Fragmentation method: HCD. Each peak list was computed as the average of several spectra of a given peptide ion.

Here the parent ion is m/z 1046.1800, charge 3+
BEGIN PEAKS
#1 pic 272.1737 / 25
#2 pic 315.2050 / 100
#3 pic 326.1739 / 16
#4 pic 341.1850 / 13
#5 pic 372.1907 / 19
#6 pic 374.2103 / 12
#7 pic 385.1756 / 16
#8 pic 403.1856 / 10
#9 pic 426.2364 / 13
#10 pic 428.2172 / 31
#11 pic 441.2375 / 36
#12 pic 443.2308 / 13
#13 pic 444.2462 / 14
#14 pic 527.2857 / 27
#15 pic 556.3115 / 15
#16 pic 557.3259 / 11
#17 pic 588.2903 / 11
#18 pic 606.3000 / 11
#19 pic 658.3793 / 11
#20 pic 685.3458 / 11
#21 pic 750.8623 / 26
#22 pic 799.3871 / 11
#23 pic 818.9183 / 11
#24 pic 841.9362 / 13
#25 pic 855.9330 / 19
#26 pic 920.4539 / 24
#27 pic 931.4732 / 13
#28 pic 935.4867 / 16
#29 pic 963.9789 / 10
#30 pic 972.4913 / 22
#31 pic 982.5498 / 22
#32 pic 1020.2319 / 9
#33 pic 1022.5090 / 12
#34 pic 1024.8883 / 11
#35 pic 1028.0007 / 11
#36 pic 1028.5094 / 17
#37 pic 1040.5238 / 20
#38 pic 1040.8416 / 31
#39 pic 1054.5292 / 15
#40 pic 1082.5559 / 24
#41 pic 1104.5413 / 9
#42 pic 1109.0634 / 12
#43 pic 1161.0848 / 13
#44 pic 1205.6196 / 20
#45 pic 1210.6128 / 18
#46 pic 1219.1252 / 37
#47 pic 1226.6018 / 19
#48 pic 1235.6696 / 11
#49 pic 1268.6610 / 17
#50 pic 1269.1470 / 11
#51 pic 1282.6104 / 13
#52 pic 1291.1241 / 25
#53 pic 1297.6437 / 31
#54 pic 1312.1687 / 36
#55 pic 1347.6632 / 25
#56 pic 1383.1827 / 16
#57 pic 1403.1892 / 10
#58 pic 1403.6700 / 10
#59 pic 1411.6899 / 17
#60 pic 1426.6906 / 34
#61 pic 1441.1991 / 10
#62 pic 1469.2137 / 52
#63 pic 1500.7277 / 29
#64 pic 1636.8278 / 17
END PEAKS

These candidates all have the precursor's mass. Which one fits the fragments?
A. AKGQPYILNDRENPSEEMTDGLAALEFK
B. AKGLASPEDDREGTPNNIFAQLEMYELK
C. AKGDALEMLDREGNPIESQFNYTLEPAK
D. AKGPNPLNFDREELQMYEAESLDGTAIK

The answer is C, AKGDALEMLDREGNPIESQFNYTLEPAK.

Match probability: 0.99
Peak annotations:
315.2050 y3
372.1907 b4
426.2364 y4-H2O
441.2375 int(TLEP)
443.2308 b5
444.2462 y4
556.3115 b6
557.3259 y5
658.3793 y6
685.3458 b7
750.8623 b14++
799.3871 b15++
818.9183 y14++
855.9330 b16++
920.4539 b17++
935.4867 y8
963.9789 b18++
1022.5090 y27+++
1028.0007 b19++
1028.5094 b19++ iso1
1040.5238 parent-NH3+++
1040.8416 parent-NH3+++ iso1
1082.5559 y9
1104.5413 y19++
1161.0848 y20++
1210.6128 y10
1226.6018 y21++
1282.6104 y22-NH3++
1291.1241 y22++
1297.6437 y11
1347.6632 y23++
1383.1827 y24++
1411.6899 b25++
1426.6906 y12
1469.2137 y26++
1500.7277 b14
1636.8278 y14